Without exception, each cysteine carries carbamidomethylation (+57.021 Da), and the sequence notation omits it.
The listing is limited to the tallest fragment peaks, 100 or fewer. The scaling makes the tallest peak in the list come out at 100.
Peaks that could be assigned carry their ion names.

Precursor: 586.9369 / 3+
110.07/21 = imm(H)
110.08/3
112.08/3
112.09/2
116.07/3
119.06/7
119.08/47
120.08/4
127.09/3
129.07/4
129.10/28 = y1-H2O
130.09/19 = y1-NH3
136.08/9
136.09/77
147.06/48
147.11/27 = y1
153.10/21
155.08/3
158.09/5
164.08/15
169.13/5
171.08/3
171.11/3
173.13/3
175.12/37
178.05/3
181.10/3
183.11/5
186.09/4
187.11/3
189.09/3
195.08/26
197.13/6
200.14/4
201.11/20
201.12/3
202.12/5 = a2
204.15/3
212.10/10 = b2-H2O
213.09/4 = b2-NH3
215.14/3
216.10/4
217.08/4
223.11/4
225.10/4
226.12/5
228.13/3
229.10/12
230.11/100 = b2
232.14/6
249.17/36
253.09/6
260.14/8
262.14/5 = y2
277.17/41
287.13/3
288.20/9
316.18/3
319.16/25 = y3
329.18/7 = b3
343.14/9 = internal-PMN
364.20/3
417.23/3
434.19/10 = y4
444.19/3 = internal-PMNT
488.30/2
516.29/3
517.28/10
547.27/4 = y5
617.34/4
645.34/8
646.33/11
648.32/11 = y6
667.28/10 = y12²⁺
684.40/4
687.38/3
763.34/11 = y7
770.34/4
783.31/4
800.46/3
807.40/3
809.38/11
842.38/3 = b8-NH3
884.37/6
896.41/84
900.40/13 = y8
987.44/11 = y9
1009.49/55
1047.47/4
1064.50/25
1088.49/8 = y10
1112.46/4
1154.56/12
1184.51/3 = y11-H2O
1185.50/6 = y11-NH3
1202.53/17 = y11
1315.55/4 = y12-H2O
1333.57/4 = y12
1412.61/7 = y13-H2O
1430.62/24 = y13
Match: TQVPMNTSHDTIDGDK
Estimated probability: 99%
Chemical formula: C71H115N21O29S | Matched intensity: 34% | Residues whose order the peaks leave open: T1-Q2

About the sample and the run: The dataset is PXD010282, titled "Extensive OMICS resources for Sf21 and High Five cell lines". The study's record names Spodoptera frugiperda and Trichoplusia ni. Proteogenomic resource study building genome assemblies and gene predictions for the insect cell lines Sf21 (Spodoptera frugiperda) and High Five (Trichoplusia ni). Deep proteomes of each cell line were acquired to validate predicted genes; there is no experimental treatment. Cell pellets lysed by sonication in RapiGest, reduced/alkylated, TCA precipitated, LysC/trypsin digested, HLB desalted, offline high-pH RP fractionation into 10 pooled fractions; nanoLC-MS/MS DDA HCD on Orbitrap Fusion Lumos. Experimental condition: strain: Sf21; material: cells; extract: tryptic peptides, high pH reversed-phase prefractionated; method: MaxQuant Andromeda peak list, HCD FTMS. Enzyme: trypsin. The peak lists were processed by MaxQuant, which moves fragments of known charge to their 1+ m/z.